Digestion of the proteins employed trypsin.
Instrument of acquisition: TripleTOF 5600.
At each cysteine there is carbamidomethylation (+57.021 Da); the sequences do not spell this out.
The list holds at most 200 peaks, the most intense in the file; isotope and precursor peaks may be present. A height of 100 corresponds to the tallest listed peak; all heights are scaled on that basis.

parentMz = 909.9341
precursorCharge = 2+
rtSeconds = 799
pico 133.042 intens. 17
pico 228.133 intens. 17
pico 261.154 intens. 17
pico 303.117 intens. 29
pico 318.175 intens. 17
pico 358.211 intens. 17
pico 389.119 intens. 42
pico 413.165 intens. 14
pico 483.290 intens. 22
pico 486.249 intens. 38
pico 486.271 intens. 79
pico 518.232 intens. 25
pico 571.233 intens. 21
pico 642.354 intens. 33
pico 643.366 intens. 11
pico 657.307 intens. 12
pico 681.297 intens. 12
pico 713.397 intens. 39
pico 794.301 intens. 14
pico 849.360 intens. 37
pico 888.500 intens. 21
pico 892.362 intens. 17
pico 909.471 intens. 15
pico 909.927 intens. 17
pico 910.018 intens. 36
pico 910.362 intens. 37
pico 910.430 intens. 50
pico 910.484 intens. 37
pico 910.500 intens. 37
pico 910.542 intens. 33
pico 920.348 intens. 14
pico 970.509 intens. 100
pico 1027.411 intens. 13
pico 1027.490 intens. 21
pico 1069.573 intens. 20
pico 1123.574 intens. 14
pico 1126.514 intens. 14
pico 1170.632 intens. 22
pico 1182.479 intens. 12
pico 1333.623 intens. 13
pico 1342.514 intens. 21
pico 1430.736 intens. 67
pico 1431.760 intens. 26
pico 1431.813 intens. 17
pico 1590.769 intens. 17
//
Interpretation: NNCPYTVWAAGVPAGGGK
Probability correct: 99%
PTMs: only the fixed ones; Calculated monoisotopic mass: 1817.8519 Da; Intensity explained: 46%; Bond coverage: 10 of 17; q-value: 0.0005; Observed mass: 1817.854 Da; Order not shown by the fragments: P4-Y5, W8-A9, G11-V12, P13-A14, G16-K18
Peak labels: 970.51 y11; 486.27 y6; 1430.74 y15; 389.12 b3; 713.40 y9; 849.36 b7; 642.35 y8; 1170.63 y13; 1069.57 y12; 318.18 y4; 909.93 precursor++; 133.04 C(cam) immonium; 228.13 AGV internal; 261.15 y3; 1590.77 y16; 1333.62 b12